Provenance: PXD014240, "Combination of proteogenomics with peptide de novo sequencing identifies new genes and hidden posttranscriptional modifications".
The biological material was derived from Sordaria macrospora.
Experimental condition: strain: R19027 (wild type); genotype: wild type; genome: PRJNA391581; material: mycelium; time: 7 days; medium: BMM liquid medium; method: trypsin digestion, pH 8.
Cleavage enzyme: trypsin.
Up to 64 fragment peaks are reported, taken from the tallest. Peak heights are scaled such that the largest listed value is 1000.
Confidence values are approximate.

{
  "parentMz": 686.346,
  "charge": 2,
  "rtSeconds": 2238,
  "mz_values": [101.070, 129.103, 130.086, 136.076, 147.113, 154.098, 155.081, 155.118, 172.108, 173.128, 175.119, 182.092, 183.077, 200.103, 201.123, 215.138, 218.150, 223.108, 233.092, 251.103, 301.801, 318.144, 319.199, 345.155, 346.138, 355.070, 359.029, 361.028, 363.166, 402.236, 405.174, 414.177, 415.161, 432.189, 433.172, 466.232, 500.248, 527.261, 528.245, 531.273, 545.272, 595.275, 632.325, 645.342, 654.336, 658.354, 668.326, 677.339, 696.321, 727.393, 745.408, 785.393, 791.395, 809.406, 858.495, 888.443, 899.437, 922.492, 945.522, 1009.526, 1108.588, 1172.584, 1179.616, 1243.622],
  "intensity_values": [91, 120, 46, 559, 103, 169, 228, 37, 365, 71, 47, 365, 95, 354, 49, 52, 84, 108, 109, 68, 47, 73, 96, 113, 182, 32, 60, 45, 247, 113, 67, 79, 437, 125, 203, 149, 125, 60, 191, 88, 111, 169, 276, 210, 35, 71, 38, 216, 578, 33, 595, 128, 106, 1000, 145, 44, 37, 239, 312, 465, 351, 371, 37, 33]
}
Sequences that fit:
1) QAYSILTEM[Oxidation]TAK | very high
Modified residues: oxidation on M9; Monoisotopic mass: 1370.6752 Da; Bonds covered: 11 of 11; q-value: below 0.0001; Protein: Uncharacterized protein (SMACR_01089, A0A8S8ZFK4); Protein positions: 385-396; Organism: Sordaria macrospora; Precursor neutral mass: 1370.677 Da
Identified fragments:
* 809.406 = y7
* 745.408 = y7-CH4SO
* 696.321 = y6
* 136.076 = Imm-Y
* 1009.526 = y9
* 1172.584 = y10
* 182.092 = b2-H2O
* 172.108 = a2
* 200.103 = b2
* 1108.588 = y10-CH4SO
* 945.522 = y9-CH4SO
* 632.325 = y6-CH4SO
* 363.166 = b3
* 922.492 = y8
* 677.339 = precursor-H2O^2+
* 433.172 = b4-NH3
* 346.138 = b3-NH3
* 595.275 = y5
* 466.232 = y4
* 858.495 = y8-CH4SO
* 432.189 = b4-H2O
* 129.103 = y1-H2O
* 402.236 = y4-CH4SO
* 345.155 = b3-H2O
* 545.272 = b5-H2O
* 233.092 = internal-YS-H2O
* 223.108 = internal-YS-CO
* 791.395 = y7-H2O
* 147.113 = y1
* 319.199 = y3
* 183.077 = b2-NH3
* 101.070 = a1
* 531.273 = y5-CH4SO
* 218.150 = y2
* 658.354 = b6-H2O
* 251.103 = internal-YS
* 215.138 = internal-LT
* 201.123 = y2-NH3
* 130.086 = y1-NH3
* 888.443 = b8-H2O
* 1179.616 = y11-CH4SO
* 1243.622 = y11